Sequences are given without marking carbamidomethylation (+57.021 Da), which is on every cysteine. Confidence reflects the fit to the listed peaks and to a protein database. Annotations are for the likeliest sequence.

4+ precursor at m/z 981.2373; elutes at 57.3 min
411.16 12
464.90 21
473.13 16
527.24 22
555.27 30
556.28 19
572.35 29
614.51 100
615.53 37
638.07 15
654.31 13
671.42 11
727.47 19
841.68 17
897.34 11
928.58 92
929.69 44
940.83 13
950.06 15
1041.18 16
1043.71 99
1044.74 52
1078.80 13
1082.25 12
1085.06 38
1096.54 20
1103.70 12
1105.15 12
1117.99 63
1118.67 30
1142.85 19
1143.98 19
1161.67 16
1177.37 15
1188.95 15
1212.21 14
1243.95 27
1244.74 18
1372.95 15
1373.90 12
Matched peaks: y8 2+ = 464.90, b4 = 473.13, b5-NH3 = 555.27, b5 = 572.35, y5 = 614.51, y5 M+1 = 615.53, b6-NH3 = 654.31, b6 = 671.42, y6 = 727.47, y7 = 841.68, y8 = 928.58, y8 M+1 = 929.69, y16 2+ = 950.06, y9 = 1043.71, y9 M+1 = 1044.74, b28 3+ = 1103.70, y28 3+ = 1117.99, y10 = 1142.85, y30 3+ = 1188.95, y11 = 1243.95, y12 = 1372.95, y12 M+1 = 1373.90
Sequences that fit:
1. DNENVVNEYSSHLEKHQLYIHETVN(deam)SNIPTKLR [0.80]
2. DNENVVNEYSSHLEKHQLYIHETVNSN(deam)IPTKLR [0.10]
The site of the modification is ambiguous.

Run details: The analysed material came from Ovis aries. Conditions of this sample: strain: Ile-de-France; material: granulosa cells from preovulatory follicles; fraction: gel band 2. The digesting enzyme was trypsin. The instrument in this experiment was LTQ Orbitrap Velos. Fragment tolerance: 0.5 m/z.